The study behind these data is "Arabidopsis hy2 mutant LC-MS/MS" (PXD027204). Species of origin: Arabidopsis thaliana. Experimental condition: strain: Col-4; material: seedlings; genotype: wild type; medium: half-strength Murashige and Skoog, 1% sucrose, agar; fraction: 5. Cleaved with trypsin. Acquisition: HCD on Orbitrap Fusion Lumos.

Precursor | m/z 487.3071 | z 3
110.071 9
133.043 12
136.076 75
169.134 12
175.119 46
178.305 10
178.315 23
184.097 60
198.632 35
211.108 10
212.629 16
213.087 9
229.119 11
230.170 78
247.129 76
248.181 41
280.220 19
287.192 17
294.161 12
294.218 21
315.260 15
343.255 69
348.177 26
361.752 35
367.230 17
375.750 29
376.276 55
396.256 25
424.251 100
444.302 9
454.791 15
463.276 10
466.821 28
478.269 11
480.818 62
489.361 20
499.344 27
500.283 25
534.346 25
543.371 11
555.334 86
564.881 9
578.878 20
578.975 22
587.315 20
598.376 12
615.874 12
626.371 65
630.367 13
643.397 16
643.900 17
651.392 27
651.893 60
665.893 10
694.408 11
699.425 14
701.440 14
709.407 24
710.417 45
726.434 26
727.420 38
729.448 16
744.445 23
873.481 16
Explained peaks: 175.119 = y1 +R | 500.283 = y4 +PVE | 710.417 = y6 +PL | 873.481 = y7 +Y | 294.218 = b1^2 +(tmt)-K(tmt) | 375.750 = b2^2 +Y | 480.818 = b4^2 +PL | 578.878 = b6^2 +PV | 643.397 = b7^2 +E | 136.076 = imm. Y | 230.170 = whole tag | 643.900 = b7^2 13C
Shortlist:
1. (tmt)-K(tmt)YPLPVER 98%
Modified residues: a TMT 6/10/11-plex tag on the N-terminus and a TMT 6/10/11-plex tag on K1 | Formula: C63[13C]8H116N14[15N]2O16 | Error: +2.1 ppm | Share of listed intensity explained: 25% | Cleavages seen: 5 of 7 | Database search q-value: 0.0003 | Observed mass: 1458.899 Da